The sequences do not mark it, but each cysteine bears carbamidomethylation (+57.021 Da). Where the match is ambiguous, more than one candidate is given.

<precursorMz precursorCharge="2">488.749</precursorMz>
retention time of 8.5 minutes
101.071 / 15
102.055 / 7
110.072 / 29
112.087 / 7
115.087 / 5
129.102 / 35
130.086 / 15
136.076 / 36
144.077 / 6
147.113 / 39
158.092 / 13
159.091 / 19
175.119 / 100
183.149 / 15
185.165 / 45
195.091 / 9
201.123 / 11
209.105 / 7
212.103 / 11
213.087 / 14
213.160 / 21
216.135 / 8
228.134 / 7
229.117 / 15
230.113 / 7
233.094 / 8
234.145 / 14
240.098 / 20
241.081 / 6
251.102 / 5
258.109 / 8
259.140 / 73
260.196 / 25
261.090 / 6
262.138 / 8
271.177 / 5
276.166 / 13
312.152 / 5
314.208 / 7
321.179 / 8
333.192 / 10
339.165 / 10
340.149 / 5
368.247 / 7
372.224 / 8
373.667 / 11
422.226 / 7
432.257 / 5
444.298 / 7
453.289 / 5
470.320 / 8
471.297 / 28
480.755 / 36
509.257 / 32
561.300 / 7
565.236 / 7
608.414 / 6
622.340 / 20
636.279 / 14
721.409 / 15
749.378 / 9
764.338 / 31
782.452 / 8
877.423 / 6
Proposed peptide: VLQATCER
How sure: firm
Modifications: only the fixed ones
Chemical formula: C39H69N13O14S
Theoretical neutral mass: 975.4808 Da
Cleavages seen: 5 of 7
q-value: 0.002
Protein: Myosin phosphatase Rho-interacting protein (MPRIP, Q6WCQ1)
Taxon: Homo sapiens
Precursor neutral mass: 975.483 Da
Explained peaks: [(175.119, "y1"), (565.236, "y4"), (636.279, "y5"), (764.338, "y6"), (877.423, "y7"), (213.160, "b2"), (158.092, "y1-17"), (373.667, "y6-18^2"), (185.165, "a2"), (101.071, "imm(Q)"), (102.055, "imm(E)"), (112.087, "imm(R-17)")]

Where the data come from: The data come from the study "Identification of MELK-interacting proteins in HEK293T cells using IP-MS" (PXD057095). Sample species: Homo sapiens. The sample: strain: HEK293T; material: cell lysate; extract: anti-FLAG immunoprecipitate, 3×FLAG peptide eluate; time: 48 h after transfection. Digest: trypsin. Instrument used: Q Exactive HF. Fragmentation used: HCD.